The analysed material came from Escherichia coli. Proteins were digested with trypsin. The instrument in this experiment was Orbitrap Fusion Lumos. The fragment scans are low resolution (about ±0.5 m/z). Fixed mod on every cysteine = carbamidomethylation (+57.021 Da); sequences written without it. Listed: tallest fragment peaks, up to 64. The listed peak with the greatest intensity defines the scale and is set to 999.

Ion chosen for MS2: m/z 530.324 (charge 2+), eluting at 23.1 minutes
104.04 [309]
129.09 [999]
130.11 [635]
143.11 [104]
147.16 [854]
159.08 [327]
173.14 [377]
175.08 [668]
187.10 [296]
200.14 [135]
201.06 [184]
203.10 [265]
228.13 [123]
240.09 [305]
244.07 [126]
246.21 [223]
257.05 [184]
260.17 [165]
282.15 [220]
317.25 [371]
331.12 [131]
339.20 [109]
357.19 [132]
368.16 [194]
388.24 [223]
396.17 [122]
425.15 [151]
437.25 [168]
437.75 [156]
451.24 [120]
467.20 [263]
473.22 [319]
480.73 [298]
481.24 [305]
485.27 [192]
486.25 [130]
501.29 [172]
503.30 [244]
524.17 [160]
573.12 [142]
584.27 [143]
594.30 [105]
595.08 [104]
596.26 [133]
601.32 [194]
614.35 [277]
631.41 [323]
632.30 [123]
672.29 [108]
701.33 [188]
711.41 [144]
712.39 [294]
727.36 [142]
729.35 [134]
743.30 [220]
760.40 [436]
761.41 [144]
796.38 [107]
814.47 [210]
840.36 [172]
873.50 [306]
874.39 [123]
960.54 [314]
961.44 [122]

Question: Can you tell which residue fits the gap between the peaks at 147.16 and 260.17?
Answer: The difference is 113.01, which corresponds to leucine or isoleucine (L/I), residue mass 113.08.

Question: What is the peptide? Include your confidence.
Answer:
- VSLEKDKIK: 99%

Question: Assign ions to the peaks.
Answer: y1-H2O 129.09 | y1 147.16 | a2 159.08 | b2 187.10 | y2 260.17 | b3-H2O 282.15 | y3 388.24 | y7^2 437.25 | y8^2 481.24 | y4-H2O 485.27 | y4 503.30 | y5-NH3 614.35 | y5 631.41 | y5 13C 632.30 | b6 672.29 | y6 760.40 | y6 13C 761.41 | y7 873.50 | y7 13C 874.39 | y8 960.54 | y8 13C 961.44

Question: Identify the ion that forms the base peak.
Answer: m/z 129.09: y1-H2O, the last residue (K), charge 1+ after loss of water.

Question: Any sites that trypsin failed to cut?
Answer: Number missed: 2, directly after K5 and K7.

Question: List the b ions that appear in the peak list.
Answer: b2 and b6.

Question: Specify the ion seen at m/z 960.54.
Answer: Peak at m/z 960.54, assigned y8: the last 8 residues (SLEKDKIK), charge 1+.